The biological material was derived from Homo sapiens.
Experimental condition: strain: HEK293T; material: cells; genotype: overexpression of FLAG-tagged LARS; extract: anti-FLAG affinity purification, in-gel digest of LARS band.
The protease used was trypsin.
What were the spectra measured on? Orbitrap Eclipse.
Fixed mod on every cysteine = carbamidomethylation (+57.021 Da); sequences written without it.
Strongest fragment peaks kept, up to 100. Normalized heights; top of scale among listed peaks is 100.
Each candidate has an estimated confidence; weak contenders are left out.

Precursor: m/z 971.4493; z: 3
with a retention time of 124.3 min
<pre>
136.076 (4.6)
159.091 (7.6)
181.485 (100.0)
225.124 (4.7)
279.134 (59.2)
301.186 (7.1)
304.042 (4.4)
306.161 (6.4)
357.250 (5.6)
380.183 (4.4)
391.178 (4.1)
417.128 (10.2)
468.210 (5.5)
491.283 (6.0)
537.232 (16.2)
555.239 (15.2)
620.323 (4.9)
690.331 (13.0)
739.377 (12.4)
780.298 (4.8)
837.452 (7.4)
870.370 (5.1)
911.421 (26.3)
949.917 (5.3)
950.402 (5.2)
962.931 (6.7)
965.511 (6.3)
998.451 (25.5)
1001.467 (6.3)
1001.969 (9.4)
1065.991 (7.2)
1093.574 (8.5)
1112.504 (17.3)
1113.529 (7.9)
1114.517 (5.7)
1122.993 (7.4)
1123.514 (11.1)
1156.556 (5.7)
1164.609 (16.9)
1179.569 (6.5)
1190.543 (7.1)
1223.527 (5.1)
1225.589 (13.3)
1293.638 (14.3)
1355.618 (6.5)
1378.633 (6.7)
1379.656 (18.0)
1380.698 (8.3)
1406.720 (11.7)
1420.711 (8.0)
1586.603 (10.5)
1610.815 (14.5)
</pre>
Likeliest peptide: [-17.0265]-QLENSLNEFGEKWELNSGDGAFYGPK
Confidence in the match: 99%
Modifications: cyclisation to pyroglutamate on the N-terminus
Formula: C131H186N32O44
Error: -1.4 ppm
From protein: Threonine--tRNA ligase 1, cytoplasmic (TARS1, P26639)
Residues: 518-543
Protein's organism: Homo sapiens
Order not fixed by the main ion series: Q1-L2, E3-N4, F9-E14, G18-D19, G20-A21, F22-Y23, G24-K26
Ion assignments:
- 136.076: immonium Y
- 159.091: immonium W
- 225.124: b2
- 301.186: y3
- 306.161: y5^2
- 468.210: b4
- 537.232: b5-H2O
- 555.239: b5
- 739.377: y7
- 911.421: b8
- 998.451: y10
- 1001.467: b17^2
- 1001.969: b17^2 13C
- 1065.991: y19^2
- 1112.504: y11
- 1114.517: y20-NH3^2
- 1122.993: y20^2
- 1179.569: y21^2
- 1225.589: y12
- 1355.618: b12-NH3